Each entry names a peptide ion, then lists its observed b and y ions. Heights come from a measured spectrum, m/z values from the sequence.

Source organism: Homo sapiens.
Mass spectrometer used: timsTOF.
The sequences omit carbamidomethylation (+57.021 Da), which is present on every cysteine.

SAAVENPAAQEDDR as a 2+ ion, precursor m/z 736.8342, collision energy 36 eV
458.225 35 b5
534.215 44 y4
572.267 66 b6
662.274 49 y5
733.311 42 y6
804.348 59 y7
811.394 39 b9
901.401 74 y8
1015.444 54 y9
1068.496 100 b11
1144.487 7 y10

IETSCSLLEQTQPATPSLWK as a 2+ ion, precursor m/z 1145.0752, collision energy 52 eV
333.192 100 y2
344.182 77 b3
533.308 19 y4
630.361 65 y5
678.276 59 b6
731.409 40 y6
791.360 46 b7
802.446 31 y7
899.499 48 y8
904.444 59 b8
1027.557 44 y9
1033.487 24 b9
1128.605 44 y10
1161.546 49 b10
1256.663 12 y11
1262.593 65 b11
1385.706 26 y12
1390.652 98 b12

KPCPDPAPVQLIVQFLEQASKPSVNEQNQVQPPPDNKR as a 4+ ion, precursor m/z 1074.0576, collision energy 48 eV
412.225 68 y7 2+
417.257 21 y3
432.208 39 b8 2+
602.313 69 b11 2+
629.337 10 y5
726.389 46 y6
772.419 52 b14 2+
823.442 50 y7
902.495 100 b16 2+
962.476 51 b9
1050.569 65 y9
1174.128 74 b21 2+
1203.619 94 b11
1415.771 8 b13

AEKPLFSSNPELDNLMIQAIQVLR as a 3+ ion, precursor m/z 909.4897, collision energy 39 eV
515.330 47 y4
539.319 28 b5
628.414 36 y5
699.451 32 y6
827.510 34 y7
828.417 57 b15 2+
940.594 100 y8
950.480 72 b17 2+
974.494 67 b9
1071.634 8 y9
1200.589 52 b11

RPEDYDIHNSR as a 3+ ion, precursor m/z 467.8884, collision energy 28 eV
257.130 73 y4 2+
376.194 59 y3
383.204 28 b3
452.717 36 y7 2+
498.231 87 b4
513.253 100 y4
614.273 25 b10 2+
626.337 29 y5
661.294 34 b5
741.364 51 y6
776.321 42 b6
889.405 13 b7
1148.497 6 y9

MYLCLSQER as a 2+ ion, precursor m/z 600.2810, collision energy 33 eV
295.111 69 b2
304.162 36 y2
519.252 100 y4
632.336 64 y5
681.310 45 b5
792.367 73 y6
905.451 81 y7

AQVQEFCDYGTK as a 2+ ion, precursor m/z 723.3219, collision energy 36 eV
200.103 100 b2
248.160 69 y2
299.171 27 b3
427.230 65 b4
468.245 45 y4
556.273 81 b5
583.272 72 y5
743.303 77 y6
890.371 53 y7
1019.414 58 y8
1147.472 74 y9
1246.541 11 y10

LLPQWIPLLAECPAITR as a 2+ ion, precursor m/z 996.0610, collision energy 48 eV
638.366 68 b5
751.450 100 b6
917.451 35 y8
1030.535 38 y9
1240.672 12 y11

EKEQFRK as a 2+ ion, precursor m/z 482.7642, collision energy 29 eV
258.145 24 b2
303.214 52 y2
387.187 53 b3
450.282 93 y3
515.246 54 b4
578.341 100 y4
662.314 13 b5
707.383 74 y5
818.416 41 b6
835.478 27 y6

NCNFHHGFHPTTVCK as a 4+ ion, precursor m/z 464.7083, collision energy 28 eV
275.081 6 b2
307.143 36 y2
353.184 17 y6 2+
389.124 20 b3
406.212 37 y3
495.247 34 y8 2+
507.260 100 y4
523.758 56 y9 2+
592.287 37 y10 2+
608.307 60 y5
660.817 62 y11 2+
705.360 39 y6
734.351 20 y12 2+
810.310 6 b6
989.487 27 y8
1183.568 23 y10